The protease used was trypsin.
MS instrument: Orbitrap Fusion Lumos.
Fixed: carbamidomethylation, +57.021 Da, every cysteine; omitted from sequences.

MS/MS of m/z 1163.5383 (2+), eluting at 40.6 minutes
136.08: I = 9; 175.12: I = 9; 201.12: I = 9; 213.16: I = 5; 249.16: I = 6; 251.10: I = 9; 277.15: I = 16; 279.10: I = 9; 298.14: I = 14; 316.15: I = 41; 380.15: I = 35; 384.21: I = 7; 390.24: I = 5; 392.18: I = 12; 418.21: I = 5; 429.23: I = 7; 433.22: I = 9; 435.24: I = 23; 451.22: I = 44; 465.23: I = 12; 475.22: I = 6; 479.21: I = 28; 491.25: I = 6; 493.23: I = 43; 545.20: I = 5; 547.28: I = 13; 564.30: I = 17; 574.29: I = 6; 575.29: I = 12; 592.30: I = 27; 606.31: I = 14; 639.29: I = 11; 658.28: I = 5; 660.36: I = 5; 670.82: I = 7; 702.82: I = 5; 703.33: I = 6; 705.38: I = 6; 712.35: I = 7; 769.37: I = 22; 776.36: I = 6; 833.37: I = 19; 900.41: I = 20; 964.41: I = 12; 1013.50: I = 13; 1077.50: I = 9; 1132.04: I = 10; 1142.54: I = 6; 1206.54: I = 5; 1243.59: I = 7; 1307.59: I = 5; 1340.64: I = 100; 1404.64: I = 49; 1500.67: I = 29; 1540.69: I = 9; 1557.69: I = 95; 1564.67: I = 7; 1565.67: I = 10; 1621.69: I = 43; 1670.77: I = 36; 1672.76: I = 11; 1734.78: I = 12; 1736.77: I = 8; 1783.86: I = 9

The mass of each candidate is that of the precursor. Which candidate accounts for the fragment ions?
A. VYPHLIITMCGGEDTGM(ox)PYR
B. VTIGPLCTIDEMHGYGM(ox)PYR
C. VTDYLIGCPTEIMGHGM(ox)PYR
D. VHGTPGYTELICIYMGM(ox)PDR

The answer is VTDYLIGCPTEIMGHGM(ox)PYR, option C. Matched fragment ions of the b and y series: 3 for A, 4 for B, 19 for C and 2 for D.

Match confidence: confident
Fragment ions: {"y(1)+ +R": 175.12, "y(3)+ +PY": 435.24, "y(5)+ +GM(ox)": 639.29, "y(6)+ +H": 776.36, "y(7)+ +G": 833.37, "y(8)+ +M": 964.41, "y(9)+ +I": 1077.50, "y(10)+ +E": 1206.54, "y(11)+ +T": 1307.59, "y(12)+ +P": 1404.64, "y(12)++": 702.82, "y(13)+ +C": 1564.67, "y(14)+ +G": 1621.69, "y(15)+ +I": 1734.78, "b(2)+ +VT": 201.12, "b(3)+ +D": 316.15, "b(4)+ +Y": 479.21, "b(5)+ +L": 592.30, "b(6)+ +I": 705.38, "y(3)-NH3+": 418.21, "y(5)-CH4SO+": 575.29, "y(6)-CH4SO+": 712.35, "y(7)-CH4SO+": 769.37, "y(8)-CH4SO+": 900.41, "y(9)-CH4SO+": 1013.50, "y(10)-CH4SO+": 1142.54, "y(11)-CH4SO+": 1243.59, "y(12)-CH4SO+": 1340.64, "y(12)-CH4SO++": 670.82, "y(13)-CH4SO+": 1500.67, "y(14)-CH4SO+": 1557.69, "y(15)-CH4SO+": 1670.77, "y(16)-CH4SO+": 1783.86, "b(3)-H2O+": 298.14, "b(5)-H2O+": 574.29, "a(4)+": 451.22, "a(5)+": 564.30, "int(TDY)": 380.15, "int(YLI)": 390.24, "int(DYL)": 392.18, "int(TDYL)": 493.23, "imm Y": 136.08, "y(12)++ M+1": 703.33, "y(13)+ M+1": 1565.67}